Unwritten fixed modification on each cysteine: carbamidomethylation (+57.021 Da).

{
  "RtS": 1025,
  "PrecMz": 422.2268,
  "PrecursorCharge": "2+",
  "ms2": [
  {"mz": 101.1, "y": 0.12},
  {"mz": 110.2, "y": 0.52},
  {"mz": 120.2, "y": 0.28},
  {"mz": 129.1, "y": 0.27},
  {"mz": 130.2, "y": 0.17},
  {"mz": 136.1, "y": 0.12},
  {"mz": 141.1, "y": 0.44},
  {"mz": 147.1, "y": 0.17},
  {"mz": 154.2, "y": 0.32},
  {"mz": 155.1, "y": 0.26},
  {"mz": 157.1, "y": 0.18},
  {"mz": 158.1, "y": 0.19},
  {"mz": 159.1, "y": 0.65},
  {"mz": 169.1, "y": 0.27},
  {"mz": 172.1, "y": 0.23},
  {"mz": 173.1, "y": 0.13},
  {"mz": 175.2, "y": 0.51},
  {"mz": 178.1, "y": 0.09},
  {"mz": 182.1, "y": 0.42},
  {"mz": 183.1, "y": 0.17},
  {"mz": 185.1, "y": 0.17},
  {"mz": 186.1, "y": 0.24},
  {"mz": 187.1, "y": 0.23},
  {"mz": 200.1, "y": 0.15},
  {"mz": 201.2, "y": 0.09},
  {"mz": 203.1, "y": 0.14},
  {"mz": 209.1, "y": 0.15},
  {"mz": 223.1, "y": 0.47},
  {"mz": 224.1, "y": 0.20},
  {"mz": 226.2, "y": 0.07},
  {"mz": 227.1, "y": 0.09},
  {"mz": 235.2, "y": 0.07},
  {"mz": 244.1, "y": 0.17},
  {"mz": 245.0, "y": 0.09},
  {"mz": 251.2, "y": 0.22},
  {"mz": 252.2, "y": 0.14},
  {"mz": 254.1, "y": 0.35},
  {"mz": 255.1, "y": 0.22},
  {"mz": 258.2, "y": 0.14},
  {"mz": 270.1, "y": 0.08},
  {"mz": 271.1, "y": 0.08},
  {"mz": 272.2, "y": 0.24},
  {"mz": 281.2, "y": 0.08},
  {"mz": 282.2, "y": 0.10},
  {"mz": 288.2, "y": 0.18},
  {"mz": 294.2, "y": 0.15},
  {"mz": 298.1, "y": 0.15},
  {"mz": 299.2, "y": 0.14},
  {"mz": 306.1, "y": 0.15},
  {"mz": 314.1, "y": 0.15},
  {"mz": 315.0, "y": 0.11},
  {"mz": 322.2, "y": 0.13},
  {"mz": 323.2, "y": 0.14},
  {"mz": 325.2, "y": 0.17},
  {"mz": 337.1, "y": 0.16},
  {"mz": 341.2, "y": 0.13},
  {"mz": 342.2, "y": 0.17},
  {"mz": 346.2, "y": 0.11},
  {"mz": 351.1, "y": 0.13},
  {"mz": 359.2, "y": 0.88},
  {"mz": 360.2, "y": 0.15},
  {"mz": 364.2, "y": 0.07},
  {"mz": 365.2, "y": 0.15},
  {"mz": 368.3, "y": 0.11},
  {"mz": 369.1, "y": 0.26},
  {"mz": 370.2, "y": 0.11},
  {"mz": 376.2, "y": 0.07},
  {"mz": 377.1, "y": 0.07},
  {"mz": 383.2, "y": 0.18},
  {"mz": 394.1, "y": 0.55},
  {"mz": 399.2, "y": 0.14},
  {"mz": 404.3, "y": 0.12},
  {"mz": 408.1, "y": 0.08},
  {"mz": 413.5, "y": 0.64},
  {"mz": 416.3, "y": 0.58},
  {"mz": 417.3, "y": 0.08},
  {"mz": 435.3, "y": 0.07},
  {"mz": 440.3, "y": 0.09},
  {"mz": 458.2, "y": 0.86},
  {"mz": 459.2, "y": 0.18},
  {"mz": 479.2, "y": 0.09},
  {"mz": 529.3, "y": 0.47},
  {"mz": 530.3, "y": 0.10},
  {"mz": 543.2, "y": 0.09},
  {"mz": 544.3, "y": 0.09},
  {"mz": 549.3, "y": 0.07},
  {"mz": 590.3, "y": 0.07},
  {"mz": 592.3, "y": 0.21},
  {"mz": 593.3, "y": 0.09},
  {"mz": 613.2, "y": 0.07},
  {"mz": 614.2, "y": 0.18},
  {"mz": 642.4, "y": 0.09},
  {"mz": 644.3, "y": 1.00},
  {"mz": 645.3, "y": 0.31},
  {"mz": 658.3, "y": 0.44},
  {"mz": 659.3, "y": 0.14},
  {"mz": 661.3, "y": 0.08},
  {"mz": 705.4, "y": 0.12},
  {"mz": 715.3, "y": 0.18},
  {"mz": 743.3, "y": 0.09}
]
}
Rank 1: QAWVSPR
Match confidence: 99%
Modified residues: none
Matched intensity: 37%
Backbone bonds with an ion: 6 of 6
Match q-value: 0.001
From protein: Junctional sarcoplasmic reticulum protein 1 (JSRP1, Q96MG2)
Species: Homo sapiens
Observed mass: 842.439 Da
Identified fragments: [(101.1, "a1"), (157.1, "y1-H2O"), (158.1, "y1-NH3"), (159.1, "imm(W)"), (172.1, "a2"), (175.2, "y1"), (182.1, "b2-H2O"), (200.1, "b2"), (254.1, "y2-H2O"), (272.2, "y2"), (341.2, "y3-H2O"), (359.2, "y3"), (360.2, "y3 isotope"), (369.1, "b3-NH3"), (413.5, "prec-H2O++"), (440.3, "y4-H2O"), (458.2, "y4"), (459.2, "y4 isotope"), (644.3, "y5"), (645.3, "y5 isotope"), (715.3, "y6")]

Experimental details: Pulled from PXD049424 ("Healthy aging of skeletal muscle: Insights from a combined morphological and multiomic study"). Sample origin: Homo sapiens. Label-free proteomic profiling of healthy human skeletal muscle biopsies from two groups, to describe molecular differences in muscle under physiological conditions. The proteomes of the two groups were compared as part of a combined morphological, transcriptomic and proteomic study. Sample details: material: skeletal muscle biopsy; clinical group: healthy (no neuromuscular disorder); extract: whole tissue protein lysate, tryptic digest. Protein cleavage by trypsin. Instrument used: Orbitrap Fusion Lumos. Fragmentation used: HCD. Fragment m/z values are accurate only to about 0.5.